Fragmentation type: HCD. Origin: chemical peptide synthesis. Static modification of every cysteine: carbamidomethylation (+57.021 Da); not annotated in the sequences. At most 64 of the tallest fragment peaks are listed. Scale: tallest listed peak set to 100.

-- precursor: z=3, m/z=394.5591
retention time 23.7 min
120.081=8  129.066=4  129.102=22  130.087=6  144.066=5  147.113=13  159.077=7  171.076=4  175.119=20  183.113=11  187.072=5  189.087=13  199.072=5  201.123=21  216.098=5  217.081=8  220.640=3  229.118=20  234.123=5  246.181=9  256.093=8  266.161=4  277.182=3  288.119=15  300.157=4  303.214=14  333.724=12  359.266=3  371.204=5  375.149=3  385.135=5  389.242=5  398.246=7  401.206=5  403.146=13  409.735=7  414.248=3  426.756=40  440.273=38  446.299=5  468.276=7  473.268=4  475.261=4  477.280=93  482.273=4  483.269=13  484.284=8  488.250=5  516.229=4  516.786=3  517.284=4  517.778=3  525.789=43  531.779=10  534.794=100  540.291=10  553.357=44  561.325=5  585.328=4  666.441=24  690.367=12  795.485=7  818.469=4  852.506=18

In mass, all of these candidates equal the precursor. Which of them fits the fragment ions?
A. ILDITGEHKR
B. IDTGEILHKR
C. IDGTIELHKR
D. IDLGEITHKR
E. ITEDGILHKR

(B)

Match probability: 99%
Annotated peaks: 175.119: y1 | 303.214: y2 | 440.273: y3 | 220.640: y3++ | 553.357: y4 | 277.182: y4++ | 666.441: y5 | 333.724: y5++ | 795.485: y6 | 398.246: y6++ | 852.506: y7 | 426.756: y7++ | 477.280: y8++ | 534.794: y9++ | 229.118: b2 | 516.229: b5 | 389.242: y6-H2O++ | 468.276: y8-H2O++ | 525.789: y9-H2O++ | 201.123: a2 | 159.077: internal-TG | 187.072: internal-GE | 189.087: internal-DT-CO | 199.072: internal-DT-H2O | 217.081: internal-DT | 266.161: internal-HK | 288.119: internal-TGE | 300.157: internal-GEI | 401.206: internal-TGEI | 403.146: internal-DTGE